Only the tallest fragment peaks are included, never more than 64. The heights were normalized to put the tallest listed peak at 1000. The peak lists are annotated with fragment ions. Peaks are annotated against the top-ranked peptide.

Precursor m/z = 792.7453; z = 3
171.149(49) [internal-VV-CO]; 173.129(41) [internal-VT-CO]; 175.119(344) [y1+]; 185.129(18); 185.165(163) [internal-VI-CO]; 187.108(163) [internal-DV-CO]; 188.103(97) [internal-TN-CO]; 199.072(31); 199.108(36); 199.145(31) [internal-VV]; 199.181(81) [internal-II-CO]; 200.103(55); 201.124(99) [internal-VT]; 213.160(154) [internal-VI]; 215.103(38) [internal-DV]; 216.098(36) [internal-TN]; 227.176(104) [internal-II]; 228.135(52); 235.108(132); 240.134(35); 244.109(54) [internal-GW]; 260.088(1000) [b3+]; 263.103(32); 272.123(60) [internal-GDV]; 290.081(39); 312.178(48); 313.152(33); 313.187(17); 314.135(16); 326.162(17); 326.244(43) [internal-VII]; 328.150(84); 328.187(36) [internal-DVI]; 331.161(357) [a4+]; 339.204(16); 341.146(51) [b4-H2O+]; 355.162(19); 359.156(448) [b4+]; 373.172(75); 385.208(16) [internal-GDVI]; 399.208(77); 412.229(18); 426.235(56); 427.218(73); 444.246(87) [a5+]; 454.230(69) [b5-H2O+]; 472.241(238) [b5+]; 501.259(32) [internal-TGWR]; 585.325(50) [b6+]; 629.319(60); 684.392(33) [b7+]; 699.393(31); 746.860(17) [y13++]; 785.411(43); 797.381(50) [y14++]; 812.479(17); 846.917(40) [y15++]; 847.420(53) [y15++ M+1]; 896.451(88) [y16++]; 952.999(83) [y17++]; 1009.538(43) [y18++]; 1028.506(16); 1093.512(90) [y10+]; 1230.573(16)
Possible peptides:
- SGDVIIVVTGWRPGPGYTNTMR (confidence 90%)
Modified residues: none
Molecular formula: C105H166N30O31S
Error: +3.6 ppm
Cleavages seen: 9 of 21
Neutral mass: 2375.214 Da

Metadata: Cleaved with trypsin. Spectra were recorded on Q Exactive using HCD fragmentation.